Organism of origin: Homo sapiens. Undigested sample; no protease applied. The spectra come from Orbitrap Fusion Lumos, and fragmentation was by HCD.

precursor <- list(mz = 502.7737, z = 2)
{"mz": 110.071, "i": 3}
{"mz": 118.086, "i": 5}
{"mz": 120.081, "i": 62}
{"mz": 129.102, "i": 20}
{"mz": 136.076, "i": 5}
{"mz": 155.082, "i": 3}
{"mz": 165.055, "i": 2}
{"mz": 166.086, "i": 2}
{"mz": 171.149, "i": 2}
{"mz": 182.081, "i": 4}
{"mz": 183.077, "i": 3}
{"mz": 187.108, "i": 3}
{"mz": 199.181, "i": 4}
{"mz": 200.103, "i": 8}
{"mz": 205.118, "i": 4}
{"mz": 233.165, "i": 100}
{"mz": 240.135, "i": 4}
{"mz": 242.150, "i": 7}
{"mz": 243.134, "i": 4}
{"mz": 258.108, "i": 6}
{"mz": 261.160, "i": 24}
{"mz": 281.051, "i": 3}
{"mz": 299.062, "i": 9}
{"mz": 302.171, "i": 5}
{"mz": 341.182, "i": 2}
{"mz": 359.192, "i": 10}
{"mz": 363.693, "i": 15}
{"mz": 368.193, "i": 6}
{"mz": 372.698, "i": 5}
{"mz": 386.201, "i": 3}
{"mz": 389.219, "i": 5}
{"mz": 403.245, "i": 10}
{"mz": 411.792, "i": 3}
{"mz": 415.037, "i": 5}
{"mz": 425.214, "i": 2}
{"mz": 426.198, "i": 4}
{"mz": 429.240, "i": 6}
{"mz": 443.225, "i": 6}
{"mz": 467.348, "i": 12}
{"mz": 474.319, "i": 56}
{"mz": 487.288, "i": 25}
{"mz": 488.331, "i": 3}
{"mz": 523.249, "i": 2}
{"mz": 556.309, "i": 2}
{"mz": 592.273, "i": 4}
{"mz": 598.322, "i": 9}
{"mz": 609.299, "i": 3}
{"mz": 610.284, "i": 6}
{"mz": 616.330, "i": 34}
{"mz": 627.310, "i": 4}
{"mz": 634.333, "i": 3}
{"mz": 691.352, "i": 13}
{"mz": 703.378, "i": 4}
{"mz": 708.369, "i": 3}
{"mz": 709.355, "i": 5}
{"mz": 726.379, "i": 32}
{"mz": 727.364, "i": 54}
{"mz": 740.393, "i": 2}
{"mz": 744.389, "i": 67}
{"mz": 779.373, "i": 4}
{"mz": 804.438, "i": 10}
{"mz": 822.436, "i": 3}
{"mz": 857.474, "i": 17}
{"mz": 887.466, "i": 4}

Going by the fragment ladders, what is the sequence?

Precursor m/z 502.7737, charge 2+, neutral mass 1003.533 Da.

y series, reading in from the C-terminus, initial value water plus a proton (19.018):
y1 118.086: +99.068 = V
y2 205.118: +87.032 = S
y3 302.171: +97.053 = P
y4 359.192: +57.021 = G
y5 487.288: +128.096 = K
y6 616.330: +129.042 = E
y7 744.389: +128.059 = Q
y8 857.474: +113.085 = L/I
The last y ion falls 147.07 short of MH+, which corresponds to F

b series read N-terminus first; origin at a proton (1.007):
b2 261.160: +260.153 = maybe F + L/I; order not shown
b3 389.219: +128.059 = Q
b(n) 703.378: +314.159 = maybe K + W; order not shown
b(n) 887.466: +184.088 = maybe P + S; order not shown
Subtracting water and the last b ion from MH+: 99.06 = V

The spectrum matches FLQEKGPSV, whose calculated mass is 1003.534 Da. The ladders do not distinguish L from I.

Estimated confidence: almost certain, 99%
Ions assigned:
  118.09 y1
  205.12 y2
  302.17 y3
  359.19 y4
  487.29 y5
  616.33 y6
  744.39 y7
  372.70 y7(2+)
  857.47 y8
  429.24 y8(2+)
  261.16 b2
  389.22 b3
  703.38 b6
  887.47 b8
  187.11 y2-18
  341.18 y4-18
  598.32 y6-18
  726.38 y7-18
  727.36 y7-17
  363.69 y7-18(2+)
  233.17 a2
  155.08 GP internal
  242.15 LQ internal
  258.11 QE internal
  368.19 QEK-18 internal
  386.20 QEK internal
  443.23 QEKG internal
  120.08 immonium F